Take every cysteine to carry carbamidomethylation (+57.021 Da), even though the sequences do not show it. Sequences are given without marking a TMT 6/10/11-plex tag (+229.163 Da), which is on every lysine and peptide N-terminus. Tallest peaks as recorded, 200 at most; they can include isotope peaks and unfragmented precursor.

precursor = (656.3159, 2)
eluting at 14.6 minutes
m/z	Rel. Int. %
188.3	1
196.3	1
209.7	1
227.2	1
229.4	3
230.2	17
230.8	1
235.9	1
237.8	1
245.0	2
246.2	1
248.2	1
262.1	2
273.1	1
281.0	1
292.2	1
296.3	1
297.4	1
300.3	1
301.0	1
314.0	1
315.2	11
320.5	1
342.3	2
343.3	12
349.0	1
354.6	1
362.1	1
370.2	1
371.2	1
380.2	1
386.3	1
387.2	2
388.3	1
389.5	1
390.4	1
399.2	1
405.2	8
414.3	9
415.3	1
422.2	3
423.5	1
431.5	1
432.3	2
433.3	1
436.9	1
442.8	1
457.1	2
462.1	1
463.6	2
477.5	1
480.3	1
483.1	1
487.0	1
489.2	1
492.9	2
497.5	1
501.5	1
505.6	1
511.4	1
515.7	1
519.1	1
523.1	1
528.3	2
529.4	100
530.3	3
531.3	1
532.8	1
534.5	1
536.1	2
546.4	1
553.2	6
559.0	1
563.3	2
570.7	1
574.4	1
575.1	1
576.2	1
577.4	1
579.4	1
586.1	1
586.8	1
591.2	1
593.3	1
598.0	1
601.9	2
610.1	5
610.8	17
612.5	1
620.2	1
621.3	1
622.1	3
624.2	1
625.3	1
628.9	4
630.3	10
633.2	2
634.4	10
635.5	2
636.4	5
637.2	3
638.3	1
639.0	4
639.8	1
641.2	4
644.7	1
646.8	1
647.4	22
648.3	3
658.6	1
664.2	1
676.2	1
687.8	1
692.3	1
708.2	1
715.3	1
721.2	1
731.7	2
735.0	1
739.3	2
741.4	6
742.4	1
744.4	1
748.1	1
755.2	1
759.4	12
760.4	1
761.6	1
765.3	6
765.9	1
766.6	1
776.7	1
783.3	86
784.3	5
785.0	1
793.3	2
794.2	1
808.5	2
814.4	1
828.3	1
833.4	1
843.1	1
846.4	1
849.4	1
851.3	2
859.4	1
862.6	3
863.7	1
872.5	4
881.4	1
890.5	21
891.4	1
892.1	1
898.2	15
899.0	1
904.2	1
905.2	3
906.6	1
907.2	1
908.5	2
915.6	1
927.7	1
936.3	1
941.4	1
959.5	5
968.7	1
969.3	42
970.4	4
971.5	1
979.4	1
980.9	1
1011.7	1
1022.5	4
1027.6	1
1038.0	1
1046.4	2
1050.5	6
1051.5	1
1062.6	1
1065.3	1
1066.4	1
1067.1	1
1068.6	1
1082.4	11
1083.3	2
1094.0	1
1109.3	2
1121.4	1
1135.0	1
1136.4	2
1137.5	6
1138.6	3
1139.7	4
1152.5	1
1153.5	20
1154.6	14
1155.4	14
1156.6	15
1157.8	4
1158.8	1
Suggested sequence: IADETMCSR
Confidence: 0.99
Not ruled out: none
PTMs: only the fixed ones
Elemental formula: C49[13C]4H91N14[15N]O19S2
Calculated mass: 1310.6162 Da
Error: +0.8 ppm
Cleavages seen: 7 of 8
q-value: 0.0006
Protein's organism: Mus musculus
Stretches of unproven order: E4-T5
Annotation: y3+ = 422.2, y4+ = 553.2, y6+ = 783.3, y7+ = 898.2, y8+ = 969.3, b1+ = 343.3, b2+ = 414.3, b3+ = 529.4, b5+ = 759.4, b6+ = 890.5, b7+ = 1050.5, b8+ = 1137.5, y3-NH3+ = 405.2, y5-H2O+ = 636.4, y6-H2O+ = 765.3, b5-H2O+ = 741.4, b6-H2O+ = 872.5, a1+ = 315.2, a7+ = 1022.5, prec-H2O++ = 647.4, b2+ M+1 = 415.3, b3+ M+1 = 530.3, b5-H2O+ M+1 = 742.4, b5+ M+1 = 760.4, y6+ M+1 = 784.3, b6+ M+1 = 891.4, y7+ M+1 = 899.0, y8+ M+1 = 970.4, b7+ M+1 = 1051.5, b8+ M+1 = 1138.6

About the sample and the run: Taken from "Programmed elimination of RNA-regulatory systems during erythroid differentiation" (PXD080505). Species in the dataset: Homo sapiens and Mus musculus. Digestion: trypsin. Fragmentation | CID. Low-resolution MS/MS; allow 0.5 m/z on fragment masses.